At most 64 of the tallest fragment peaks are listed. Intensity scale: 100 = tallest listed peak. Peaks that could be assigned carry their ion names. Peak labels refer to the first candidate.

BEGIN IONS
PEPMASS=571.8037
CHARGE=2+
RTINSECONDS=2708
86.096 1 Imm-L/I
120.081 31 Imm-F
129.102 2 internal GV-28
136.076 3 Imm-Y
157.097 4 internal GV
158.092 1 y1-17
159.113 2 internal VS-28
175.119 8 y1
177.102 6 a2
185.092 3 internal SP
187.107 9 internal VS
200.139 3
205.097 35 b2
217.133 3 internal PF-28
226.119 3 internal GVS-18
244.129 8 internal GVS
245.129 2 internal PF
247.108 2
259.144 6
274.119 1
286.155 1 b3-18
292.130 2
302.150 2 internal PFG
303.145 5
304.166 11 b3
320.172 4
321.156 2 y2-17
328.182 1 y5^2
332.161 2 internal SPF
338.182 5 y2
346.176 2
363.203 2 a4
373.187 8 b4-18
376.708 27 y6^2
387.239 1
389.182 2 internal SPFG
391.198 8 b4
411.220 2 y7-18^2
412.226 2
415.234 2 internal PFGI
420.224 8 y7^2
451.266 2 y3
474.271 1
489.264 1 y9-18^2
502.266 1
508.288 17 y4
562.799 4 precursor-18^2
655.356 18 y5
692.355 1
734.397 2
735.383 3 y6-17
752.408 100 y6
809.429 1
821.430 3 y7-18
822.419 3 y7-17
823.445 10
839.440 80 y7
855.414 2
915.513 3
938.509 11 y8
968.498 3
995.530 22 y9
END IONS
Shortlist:
- FGVSPFGIYR, probability 0.99
PTMs: none
Molecular formula: C56H79N13O13
Monoisotopic mass: 1141.5920 Da
Share of listed intensity explained: 90%
Neutral mass: 1141.593 Da
Residues the ladder does not order: none
Probable second peptide in the scan: YRPQFYLR, 2+, precursor 571.81. Ions: b2 320.172, b5 692.355, y6 823.445, b6 855.414, b7 968.498

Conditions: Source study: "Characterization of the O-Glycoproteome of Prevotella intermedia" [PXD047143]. The sample was obtained from Prevotella intermedia ATCC 25611 = DSM 20706. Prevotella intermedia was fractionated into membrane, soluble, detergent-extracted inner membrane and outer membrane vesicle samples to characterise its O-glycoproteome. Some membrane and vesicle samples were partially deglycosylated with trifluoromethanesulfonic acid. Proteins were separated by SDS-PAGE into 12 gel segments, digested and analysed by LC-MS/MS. Digestion: trypsin. The measurements were made on Orbitrap Fusion Lumos.